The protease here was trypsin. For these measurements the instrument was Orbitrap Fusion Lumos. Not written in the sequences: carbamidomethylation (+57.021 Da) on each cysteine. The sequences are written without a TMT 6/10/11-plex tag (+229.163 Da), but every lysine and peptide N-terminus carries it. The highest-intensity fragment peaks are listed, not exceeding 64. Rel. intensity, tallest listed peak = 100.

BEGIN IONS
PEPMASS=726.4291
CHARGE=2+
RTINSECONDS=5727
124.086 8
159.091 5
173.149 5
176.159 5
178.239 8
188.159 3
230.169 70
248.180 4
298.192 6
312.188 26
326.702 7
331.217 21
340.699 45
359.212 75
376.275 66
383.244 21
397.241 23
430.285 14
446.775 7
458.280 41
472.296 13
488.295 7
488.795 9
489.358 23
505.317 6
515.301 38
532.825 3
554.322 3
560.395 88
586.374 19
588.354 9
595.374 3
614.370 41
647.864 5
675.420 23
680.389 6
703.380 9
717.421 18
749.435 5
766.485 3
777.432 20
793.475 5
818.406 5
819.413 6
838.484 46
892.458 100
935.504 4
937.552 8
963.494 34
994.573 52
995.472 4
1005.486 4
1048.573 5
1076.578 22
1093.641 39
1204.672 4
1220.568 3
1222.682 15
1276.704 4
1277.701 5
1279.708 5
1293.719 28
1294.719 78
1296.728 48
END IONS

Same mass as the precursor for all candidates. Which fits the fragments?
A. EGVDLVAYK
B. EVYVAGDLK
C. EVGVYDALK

C, that is, EVGVYDALK. Matching the b and y ions to the spectrum gives 6 for A, 8 for B and 16 for C.

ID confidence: very high, 99%
Assigned peaks:
tag ion	230.17
a1	331.22
b1	359.21
y1	376.28
a2	430.29
b2	458.28
y2	489.36
b3	515.30
y3	560.40
a4	586.37
b4	614.37
y4	675.42
precursor-18(2+)	717.42
a5	749.44
b5	777.43
y5	838.48
b6	892.46
a7	935.50
y6	937.55
b7	963.49
y7	994.57
b8	1076.58
y8	1093.64